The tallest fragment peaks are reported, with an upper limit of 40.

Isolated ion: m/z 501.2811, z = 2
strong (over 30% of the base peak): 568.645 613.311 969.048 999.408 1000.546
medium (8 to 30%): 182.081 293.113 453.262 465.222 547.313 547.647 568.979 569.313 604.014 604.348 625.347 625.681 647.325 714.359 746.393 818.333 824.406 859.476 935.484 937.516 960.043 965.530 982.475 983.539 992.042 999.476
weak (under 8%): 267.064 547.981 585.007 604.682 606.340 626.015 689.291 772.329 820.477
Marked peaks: y1 +Y at 182.081; y5 at 647.325; y6 +V at 746.393; y7 +I at 859.476; b8 at 820.477
Possible sequences:
1) AAIVARHTY: 0.90
Chemical formula: C45H72N14O12 | Theoretical neutral mass: 1000.5454 Da | Cleavages seen: 4 of 8 | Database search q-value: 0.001

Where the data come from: Species listed for the study: Homo sapiens and Human immunodeficiency virus 1. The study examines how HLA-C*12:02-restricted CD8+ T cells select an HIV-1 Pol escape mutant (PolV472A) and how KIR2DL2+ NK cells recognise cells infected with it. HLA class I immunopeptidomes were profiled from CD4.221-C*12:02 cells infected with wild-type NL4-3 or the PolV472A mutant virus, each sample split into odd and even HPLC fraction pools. The samples were not digested with a protease. Recorded on Q Exactive HF.